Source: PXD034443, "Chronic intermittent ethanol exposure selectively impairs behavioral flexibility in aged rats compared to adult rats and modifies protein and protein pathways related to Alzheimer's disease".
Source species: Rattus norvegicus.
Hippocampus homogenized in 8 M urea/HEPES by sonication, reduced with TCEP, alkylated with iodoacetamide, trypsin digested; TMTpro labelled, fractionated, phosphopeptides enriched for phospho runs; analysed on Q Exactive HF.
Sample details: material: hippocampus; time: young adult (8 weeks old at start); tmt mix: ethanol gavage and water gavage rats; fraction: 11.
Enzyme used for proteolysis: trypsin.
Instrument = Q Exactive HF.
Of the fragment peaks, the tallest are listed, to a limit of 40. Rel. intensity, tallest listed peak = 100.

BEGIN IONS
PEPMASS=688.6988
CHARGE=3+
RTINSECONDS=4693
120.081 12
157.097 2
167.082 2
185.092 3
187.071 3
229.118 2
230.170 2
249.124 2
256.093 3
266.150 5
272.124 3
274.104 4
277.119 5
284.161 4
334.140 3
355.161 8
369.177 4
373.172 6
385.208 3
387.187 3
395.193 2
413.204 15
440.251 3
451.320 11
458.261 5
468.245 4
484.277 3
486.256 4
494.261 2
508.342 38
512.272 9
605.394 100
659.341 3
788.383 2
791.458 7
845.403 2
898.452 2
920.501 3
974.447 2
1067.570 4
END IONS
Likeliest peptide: VGDTIPSVEVFEGEPGK(+304.21) (high)
Mods: a TMTpro tag on K17 | Chemical formula: C86[13C]7H147N19[15N]2O31 | Calculated monoisotopic mass: 2063.0747 Da | Precursor mass error: -0.1 ppm | Precursor neutral mass: 2063.075 Da | Stretches of unproven order: V1-G2, P6-E9, G13-E14
Ion assignments: 451.320 is y1, 508.342 is y2, 605.394 is y3, 791.458 is y5, 920.501 is y6, 1067.570 is y7, 157.097 is b2, 272.124 is b3, 373.172 is b4, 486.256 is b5, 898.452 is b9, 355.161 is b4-H2O, 468.245 is b5-H2O, 458.261 is a5, 167.082 is int(PS-H2O), 185.092 is int(PS), 187.071 is int(EG), 229.118 is int(VE), 249.124 is int(FE-CO), 256.093 is int(GDT-H2O), 266.150 is int(PSV-H2O), 274.104 is int(GDT), 277.119 is int(FE), 284.161 is int(PSV), 334.140 is int(FEG), 387.187 is int(GDTI), 413.204 is int(PSVE), 512.272 is int(PSVEV), 659.341 is int(PSVEVF), 120.081 is F immonium